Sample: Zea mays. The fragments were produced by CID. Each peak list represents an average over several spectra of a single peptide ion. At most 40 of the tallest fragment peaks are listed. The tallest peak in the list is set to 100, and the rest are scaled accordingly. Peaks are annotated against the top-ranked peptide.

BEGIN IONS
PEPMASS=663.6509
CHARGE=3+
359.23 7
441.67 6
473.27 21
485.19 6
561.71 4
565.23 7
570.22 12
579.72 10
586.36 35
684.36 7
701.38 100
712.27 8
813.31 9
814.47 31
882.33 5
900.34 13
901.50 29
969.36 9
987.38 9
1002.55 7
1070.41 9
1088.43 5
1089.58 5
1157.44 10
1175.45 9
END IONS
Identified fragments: 359.23 is y3+; 441.67 is b7-H2O++; 473.27 is y4+; 485.19 is b8-H2O++; 565.23 is b4+; 586.36 is y5+; 684.36 is y6-NH3+; 701.38 is y6+; 712.27 is b5+; 813.31 is b6+; 814.47 is y7+; 882.33 is b7-H2O+; 900.34 is b7+; 901.50 is y8+; 969.36 is b8-H2O+; 987.38 is b8+; 1002.55 is y9+; 1070.41 is b9-H2O+; 1088.43 is b9+; 1089.58 is y10+; 1157.44 is b10-H2O+; 1175.45 is b10+
Candidate: YTHYM(+15.99)TSSTSIDLNLAR
Match confidence: very strong
Chemical formula: C85H133N23O30S
Intensity explained: 93%
Bond coverage: 11 of 16
Species: Zea mays